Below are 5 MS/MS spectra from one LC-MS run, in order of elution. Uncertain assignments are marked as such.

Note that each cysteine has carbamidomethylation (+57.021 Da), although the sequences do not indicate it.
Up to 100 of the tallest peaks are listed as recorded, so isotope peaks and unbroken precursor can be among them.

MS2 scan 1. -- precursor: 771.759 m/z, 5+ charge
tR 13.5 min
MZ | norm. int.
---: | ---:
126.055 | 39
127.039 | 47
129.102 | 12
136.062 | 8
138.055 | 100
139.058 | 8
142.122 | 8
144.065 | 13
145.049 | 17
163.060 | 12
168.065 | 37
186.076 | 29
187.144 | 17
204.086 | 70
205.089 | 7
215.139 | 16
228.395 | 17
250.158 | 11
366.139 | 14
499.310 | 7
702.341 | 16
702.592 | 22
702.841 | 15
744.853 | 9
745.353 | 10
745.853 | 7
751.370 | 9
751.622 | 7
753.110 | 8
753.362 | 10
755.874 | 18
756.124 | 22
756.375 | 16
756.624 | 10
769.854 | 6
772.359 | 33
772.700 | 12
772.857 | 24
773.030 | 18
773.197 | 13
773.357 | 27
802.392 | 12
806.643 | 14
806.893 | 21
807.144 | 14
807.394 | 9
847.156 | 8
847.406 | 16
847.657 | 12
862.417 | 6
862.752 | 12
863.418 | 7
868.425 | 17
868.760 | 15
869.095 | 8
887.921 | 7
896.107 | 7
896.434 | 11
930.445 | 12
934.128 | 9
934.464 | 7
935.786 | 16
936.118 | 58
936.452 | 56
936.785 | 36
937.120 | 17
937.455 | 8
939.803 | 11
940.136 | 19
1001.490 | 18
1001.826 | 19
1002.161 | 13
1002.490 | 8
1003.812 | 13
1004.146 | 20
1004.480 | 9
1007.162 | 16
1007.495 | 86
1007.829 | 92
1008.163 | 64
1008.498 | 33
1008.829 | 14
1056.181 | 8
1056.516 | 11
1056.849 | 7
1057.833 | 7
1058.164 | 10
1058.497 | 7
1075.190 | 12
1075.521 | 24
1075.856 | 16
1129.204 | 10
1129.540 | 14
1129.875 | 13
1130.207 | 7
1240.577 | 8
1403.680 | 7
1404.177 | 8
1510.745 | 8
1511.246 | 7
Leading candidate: no peptide assigned
Neutral mass: 3853.759 Da

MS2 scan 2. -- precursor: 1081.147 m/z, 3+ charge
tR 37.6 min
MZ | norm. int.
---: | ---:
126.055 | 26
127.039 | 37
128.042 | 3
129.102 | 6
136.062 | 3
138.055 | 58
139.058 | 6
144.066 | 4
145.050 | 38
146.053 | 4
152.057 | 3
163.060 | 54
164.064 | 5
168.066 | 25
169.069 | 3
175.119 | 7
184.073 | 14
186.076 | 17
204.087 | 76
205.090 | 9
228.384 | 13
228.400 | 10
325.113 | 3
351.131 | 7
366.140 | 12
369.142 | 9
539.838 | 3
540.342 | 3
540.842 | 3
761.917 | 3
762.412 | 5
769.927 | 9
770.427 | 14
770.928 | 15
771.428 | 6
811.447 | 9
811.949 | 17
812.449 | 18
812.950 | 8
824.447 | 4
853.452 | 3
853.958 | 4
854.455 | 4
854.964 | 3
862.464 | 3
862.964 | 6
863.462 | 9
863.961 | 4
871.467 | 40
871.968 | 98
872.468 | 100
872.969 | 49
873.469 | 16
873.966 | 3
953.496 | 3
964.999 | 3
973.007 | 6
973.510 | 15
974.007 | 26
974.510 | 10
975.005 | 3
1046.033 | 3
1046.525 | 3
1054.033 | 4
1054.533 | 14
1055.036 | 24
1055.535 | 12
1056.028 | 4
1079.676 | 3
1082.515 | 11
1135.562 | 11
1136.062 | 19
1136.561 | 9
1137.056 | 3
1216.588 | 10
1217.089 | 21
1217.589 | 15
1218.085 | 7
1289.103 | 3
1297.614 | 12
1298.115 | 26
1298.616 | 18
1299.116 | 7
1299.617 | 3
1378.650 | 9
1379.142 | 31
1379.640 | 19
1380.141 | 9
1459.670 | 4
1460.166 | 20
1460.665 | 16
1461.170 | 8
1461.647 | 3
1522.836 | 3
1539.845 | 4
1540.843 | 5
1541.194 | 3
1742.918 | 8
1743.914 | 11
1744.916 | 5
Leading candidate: N[Glycan:HexNAc2Hex8]NTMPVIVIRPER (confidence 90%)
Elemental formula: C130H221N23O69S
Monoisotopic mass: 3240.4212 Da
Bonds covered: 2 of 12
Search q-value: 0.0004
Neutral mass: 3240.419 Da
Annotation:
* 204.087 = HexNAc
* 138.055 = HexNAc fragment
* 871.467 = Y1²⁺
* 974.007 = Y2²⁺ M+2
* 168.066 = HexNAc-2H2O
* 186.076 = HexNAc-H2O
* 770.928 = Y0²⁺ M+2
* 973.510 = Y2²⁺ M+1
* 770.427 = Y0²⁺ M+1
* 366.140 = HexHexNAc
* 974.510 = Y2²⁺ M+3
* 205.090 = HexNAc M+1
* 769.927 = Y0²⁺
* 175.119 = y1
* 973.007 = Y2²⁺
* 771.428 = Y0²⁺ M+3
* 139.058 = HexNAc fragment M+1
* 144.066 = HexNAc fragment
* 1054.033 = Y3²⁺
* 540.342 = y9²⁺ M+1
* 539.838 = y9²⁺
* 169.069 = HexNAc-2H2O M+1
* 540.842 = y9²⁺ M+2

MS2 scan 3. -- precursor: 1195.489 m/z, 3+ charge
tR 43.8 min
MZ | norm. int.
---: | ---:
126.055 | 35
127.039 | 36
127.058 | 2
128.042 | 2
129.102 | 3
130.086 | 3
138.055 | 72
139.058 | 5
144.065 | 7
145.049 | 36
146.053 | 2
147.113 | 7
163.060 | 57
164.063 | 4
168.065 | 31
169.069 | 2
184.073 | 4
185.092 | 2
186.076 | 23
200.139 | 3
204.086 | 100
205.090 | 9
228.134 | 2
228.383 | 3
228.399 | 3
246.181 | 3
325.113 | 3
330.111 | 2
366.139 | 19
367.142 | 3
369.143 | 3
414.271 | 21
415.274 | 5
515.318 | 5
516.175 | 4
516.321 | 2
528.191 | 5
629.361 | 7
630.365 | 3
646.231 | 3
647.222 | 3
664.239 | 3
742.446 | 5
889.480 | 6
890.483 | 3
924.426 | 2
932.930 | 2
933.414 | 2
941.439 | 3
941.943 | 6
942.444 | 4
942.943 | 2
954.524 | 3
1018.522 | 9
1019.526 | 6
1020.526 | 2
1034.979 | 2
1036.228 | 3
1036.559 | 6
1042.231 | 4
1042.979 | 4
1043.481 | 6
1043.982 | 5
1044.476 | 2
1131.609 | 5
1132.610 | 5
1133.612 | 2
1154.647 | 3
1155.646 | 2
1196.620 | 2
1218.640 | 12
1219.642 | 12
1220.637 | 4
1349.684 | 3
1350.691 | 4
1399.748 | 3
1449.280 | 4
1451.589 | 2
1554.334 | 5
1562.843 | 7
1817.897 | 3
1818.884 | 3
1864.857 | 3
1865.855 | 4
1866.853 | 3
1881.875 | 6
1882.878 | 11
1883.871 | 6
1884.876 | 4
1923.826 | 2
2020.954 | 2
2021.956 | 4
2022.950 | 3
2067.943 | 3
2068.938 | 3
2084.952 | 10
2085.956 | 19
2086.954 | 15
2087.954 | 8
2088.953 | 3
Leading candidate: EMSAN[Glycan:HexNAc2Hex8]MSLEM[Oxidation]LNTPAVK (confidence 90%)
Elemental formula: C141H238N22O78S3
Monoisotopic mass: 3583.4495 Da
Bonds covered: 11 of 16
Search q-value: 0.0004
Neutral mass: 3583.445 Da
Annotation:
* 204.086 = HexNAc
* 138.055 = HexNAc fragment
* 168.065 = HexNAc-2H2O
* 186.076 = HexNAc-H2O
* 414.271 = y4
* 2085.956 = Y1 M+1
* 366.139 = HexHexNAc
* 2086.954 = Y1 M+2
* 1219.642 = y11 M+1
* 1218.640 = y11
* 1882.878 = Y0 M+1
* 2084.952 = Y1
* 205.090 = HexNAc M+1
* 1018.522 = y9
* 2087.954 = Y1 M+3
* 147.113 = y1
* 629.361 = y6
* 144.065 = HexNAc fragment
* 1883.871 = Y0 M+2
* 889.480 = y8
* 1043.481 = Y1²⁺ M+1
* 1019.526 = y9 M+1
* 941.943 = Y0²⁺ M+1
* 1881.875 = Y0
* 1043.982 = Y1²⁺ M+2
* 1131.609 = y10
* 139.058 = HexNAc fragment M+1
* 515.318 = y5
* 415.274 = y4 M+1
* 1132.610 = y10 M+1
* 742.446 = y7
* 528.191 = Hex2HexNAc
* 1220.637 = y11 M+2
* 1350.691 = y12 M+1
* 942.444 = Y0²⁺ M+2
* 1042.979 = Y1²⁺
* 1884.876 = Y0 M+3
* 516.175 = b5-NH3
* 1349.684 = y12
* 200.139 = internal LN-CO
* 941.439 = Y0²⁺
* 954.524 = y9-CH4SO
* 646.231 = b6-H2O
* 367.142 = HexHexNAc M+1
* 664.239 = b6
* 890.483 = y8 M+1
* 630.365 = y6 M+1
* 129.102 = y1-H2O
* 130.086 = y1-NH3
* 246.181 = y2
* 647.222 = b6-NH3
* 1154.647 = y11-CH4SO
* 1044.476 = Y1²⁺ M+3
* 169.069 = HexNAc-2H2O M+1
* 330.111 = b3-H2O
* 228.134 = internal LN
* 516.321 = y5 M+1
* 942.943 = Y0²⁺ M+3
* 1155.646 = y11-CH4SO M+1
* 1020.526 = y9 M+2
* 1133.612 = y10 M+2
* 1451.589 = b13-NH3

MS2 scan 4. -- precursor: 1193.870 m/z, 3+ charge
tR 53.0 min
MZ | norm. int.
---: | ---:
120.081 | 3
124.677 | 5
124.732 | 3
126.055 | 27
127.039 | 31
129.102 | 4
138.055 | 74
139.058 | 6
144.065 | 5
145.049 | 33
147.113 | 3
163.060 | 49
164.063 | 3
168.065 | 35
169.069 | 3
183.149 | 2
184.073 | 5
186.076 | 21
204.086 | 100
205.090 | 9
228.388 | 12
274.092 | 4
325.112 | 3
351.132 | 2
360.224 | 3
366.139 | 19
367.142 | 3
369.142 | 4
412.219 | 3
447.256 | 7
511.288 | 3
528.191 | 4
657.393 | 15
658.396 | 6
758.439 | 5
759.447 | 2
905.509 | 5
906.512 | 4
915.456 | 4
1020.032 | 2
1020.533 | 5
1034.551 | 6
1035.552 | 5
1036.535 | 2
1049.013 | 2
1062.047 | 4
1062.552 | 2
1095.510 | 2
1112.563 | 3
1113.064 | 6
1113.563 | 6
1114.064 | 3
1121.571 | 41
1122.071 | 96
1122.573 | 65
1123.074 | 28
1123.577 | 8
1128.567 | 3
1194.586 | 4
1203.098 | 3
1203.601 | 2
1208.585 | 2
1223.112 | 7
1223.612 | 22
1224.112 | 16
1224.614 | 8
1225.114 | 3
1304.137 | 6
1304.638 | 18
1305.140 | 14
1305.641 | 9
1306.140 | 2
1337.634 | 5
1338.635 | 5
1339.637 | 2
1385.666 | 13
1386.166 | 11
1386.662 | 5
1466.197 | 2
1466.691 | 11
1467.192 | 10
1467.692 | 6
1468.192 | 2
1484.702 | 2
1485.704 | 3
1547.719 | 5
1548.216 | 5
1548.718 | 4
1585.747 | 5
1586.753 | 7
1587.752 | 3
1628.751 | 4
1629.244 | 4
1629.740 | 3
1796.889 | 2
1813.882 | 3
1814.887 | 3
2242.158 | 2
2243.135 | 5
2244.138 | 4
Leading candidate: RNTNATFSIEFTPISNVK, glycosylated (about 1541 Da of glycan, composition uncertain) (confidence 90%)
Neutral mass: 3578.588 Da
Annotation:
* 204.086 = HexNAc
* 1122.071 = Y1²⁺ M+1
* 138.055 = HexNAc fragment
* 1122.573 = Y1²⁺ M+2
* 1121.571 = Y1²⁺
* 168.065 = HexNAc-2H2O
* 1123.074 = Y1²⁺ M+3
* 186.076 = HexNAc-H2O
* 366.139 = HexHexNAc
* 657.393 = y6
* 205.090 = HexNAc M+1
* 1223.112 = Y2²⁺
* 447.256 = y4
* 139.058 = HexNAc fragment M+1
* 1034.551 = y9
* 658.396 = y6 M+1
* 1304.137 = Y3²⁺
* 758.439 = y7
* 1035.552 = y9 M+1
* 905.509 = y8
* 144.065 = HexNAc fragment
* 1020.533 = Y0²⁺ M+1
* 906.512 = y8 M+1
* 528.191 = Hex2HexNAc
* 129.102 = y1-H2O
* 367.142 = HexHexNAc M+1
* 147.113 = y1
* 169.069 = HexNAc-2H2O M+1
* 360.224 = y3
* 511.288 = internal PISNV
* 412.219 = internal PISN
* 120.081 = immonium F
* 1466.197 = Y5²⁺
* 759.447 = y7 M+1
* 1020.032 = Y0²⁺

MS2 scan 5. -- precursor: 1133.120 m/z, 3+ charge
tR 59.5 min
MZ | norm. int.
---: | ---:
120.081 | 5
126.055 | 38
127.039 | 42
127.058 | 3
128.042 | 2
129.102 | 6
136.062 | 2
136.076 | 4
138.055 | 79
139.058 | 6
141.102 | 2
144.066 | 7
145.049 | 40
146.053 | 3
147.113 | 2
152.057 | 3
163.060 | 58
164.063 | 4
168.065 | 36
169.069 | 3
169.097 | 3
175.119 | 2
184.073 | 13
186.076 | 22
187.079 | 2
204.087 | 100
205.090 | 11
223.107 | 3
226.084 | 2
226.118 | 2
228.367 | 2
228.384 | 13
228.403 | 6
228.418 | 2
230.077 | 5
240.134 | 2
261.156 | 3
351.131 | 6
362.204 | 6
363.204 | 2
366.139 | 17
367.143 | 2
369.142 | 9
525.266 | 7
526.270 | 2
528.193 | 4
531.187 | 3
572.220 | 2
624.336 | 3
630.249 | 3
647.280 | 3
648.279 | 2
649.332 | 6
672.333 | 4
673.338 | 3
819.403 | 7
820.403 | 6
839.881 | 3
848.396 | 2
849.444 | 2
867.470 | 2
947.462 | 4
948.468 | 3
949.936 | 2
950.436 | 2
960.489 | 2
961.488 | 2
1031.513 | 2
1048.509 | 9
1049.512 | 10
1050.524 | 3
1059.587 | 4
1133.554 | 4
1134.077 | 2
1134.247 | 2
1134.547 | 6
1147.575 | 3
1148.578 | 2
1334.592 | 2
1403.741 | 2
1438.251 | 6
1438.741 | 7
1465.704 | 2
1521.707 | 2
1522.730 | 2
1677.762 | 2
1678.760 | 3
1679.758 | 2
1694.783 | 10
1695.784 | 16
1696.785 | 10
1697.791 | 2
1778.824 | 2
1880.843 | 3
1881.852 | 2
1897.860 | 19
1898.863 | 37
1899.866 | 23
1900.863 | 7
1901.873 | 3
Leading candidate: DNFGN[Glycan:HexNAc2Hex8]VTQFFYTNK (confidence 90%)
Elemental formula: C142H213N21O74
Monoisotopic mass: 3396.3550 Da
Bonds covered: 10 of 13
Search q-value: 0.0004
Neutral mass: 3396.338 Da
Annotation:
* 204.087 = HexNAc
* 138.055 = HexNAc fragment
* 1898.863 = Y1 M+1
* 168.065 = HexNAc-2H2O
* 1899.866 = Y1 M+2
* 186.076 = HexNAc-H2O
* 1897.860 = Y1
* 366.139 = HexHexNAc
* 1695.784 = Y0 M+1
* 205.090 = HexNAc M+1
* 1694.783 = Y0
* 1049.512 = y8 M+1
* 1696.785 = Y0 M+2
* 1048.509 = y8
* 1900.863 = Y1 M+3
* 144.066 = HexNAc fragment
* 525.266 = y4
* 819.403 = y6
* 129.102 = y1-H2O
* 362.204 = y3
* 139.058 = HexNAc fragment M+1
* 820.403 = y6 M+1
* 230.077 = b2
* 120.081 = immonium F
* 672.333 = y5
* 947.462 = y7
* 136.076 = immonium Y
* 528.193 = Hex2HexNAc
* 261.156 = y2
* 647.280 = b6
* 948.468 = y7 M+1
* 673.338 = y5 M+1
* 1050.524 = y8 M+2
* 1147.575 = y9
* 169.069 = HexNAc-2H2O M+1
* 630.249 = b6-NH3
* 531.187 = b5-NH3
* 367.143 = HexHexNAc M+1
* 526.270 = y4 M+1
* 648.279 = b6 M+1
* 187.079 = HexNAc-H2O M+1
* 1148.578 = y9 M+1
* 363.204 = y3 M+1
* 1697.791 = Y0 M+3
* 147.113 = y1
* 1465.704 = y12

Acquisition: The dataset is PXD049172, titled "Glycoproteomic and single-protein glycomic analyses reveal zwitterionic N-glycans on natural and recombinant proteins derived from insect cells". The study covers Spodoptera frugiperda and Trichoplusia ni. Qualitative glycoproteomic survey of the native N-glycoproteome of insect cell lines used for recombinant protein production, looking for non-human glycan features such as phosphorylcholine and glucuronic acid. Whole-cell tryptic digests were enriched for glycopeptides by ion-pairing HILIC, and individual fractions were analysed by LC-MS/MS. These runs are fractions of a single pooled Sf9 sample. Sample conditions: strain: Sf9; material: whole cell lysate; medium: IPL-41 medium without additives; time: 4 days; extract: tryptic glycopeptides, IP-HILIC enriched; fraction: IP-HILIC fraction 35. The proteins underwent trypsin digestion. Note that the instrument was Orbitrap Exploris 480.